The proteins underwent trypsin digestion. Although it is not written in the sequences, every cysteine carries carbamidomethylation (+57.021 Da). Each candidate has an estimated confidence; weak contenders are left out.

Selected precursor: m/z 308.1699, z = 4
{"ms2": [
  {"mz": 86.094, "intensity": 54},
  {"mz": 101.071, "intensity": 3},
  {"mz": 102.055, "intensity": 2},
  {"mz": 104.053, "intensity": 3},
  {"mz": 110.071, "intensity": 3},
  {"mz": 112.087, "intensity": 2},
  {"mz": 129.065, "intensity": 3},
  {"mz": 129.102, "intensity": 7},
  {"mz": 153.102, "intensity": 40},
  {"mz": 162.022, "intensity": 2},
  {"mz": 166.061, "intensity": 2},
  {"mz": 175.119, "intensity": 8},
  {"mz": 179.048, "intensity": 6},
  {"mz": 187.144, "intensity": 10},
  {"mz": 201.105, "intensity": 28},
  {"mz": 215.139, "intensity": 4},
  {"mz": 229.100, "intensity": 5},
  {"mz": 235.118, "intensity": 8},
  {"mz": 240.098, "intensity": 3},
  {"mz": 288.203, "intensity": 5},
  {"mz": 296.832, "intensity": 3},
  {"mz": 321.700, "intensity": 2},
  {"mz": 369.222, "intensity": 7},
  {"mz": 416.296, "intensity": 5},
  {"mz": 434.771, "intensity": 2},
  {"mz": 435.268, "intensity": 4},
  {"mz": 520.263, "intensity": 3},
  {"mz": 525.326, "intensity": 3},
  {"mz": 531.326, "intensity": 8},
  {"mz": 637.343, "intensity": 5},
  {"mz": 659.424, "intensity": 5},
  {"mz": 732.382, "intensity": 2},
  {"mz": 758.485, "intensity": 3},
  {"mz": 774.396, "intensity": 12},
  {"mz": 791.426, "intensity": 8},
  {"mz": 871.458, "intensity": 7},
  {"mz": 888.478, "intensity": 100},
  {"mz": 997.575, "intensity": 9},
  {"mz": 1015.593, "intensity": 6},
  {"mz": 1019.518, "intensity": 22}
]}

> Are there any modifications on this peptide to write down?
No reportable modification.

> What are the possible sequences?
LPMPHERPPR
P(correct): 99%
Could also be: n/a

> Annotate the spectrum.
888.48 -> y7; 86.09 -> immonium L/I; 201.11 -> internal PM-CO; 1019.52 -> y8; 774.40 -> y6-NH3; 175.12 -> y1; 791.43 -> y6; 235.12 -> internal PH; 871.46 -> y7-NH3; 369.22 -> y3; 229.10 -> internal PM; 637.34 -> y5-NH3; 520.26 -> internal PHER; 110.07 -> immonium H; 104.05 -> immonium M; 525.33 -> y4; 296.83 -> y7+++; 102.06 -> immonium E; 112.09 -> immonium R-NH3
Likely also present: TLEQVKDKIR [z=4] - 215.14 -> b2; 288.20 -> y2; 416.30 -> y3; 531.33 -> y4; 758.49 -> y6; 1015.59 -> y8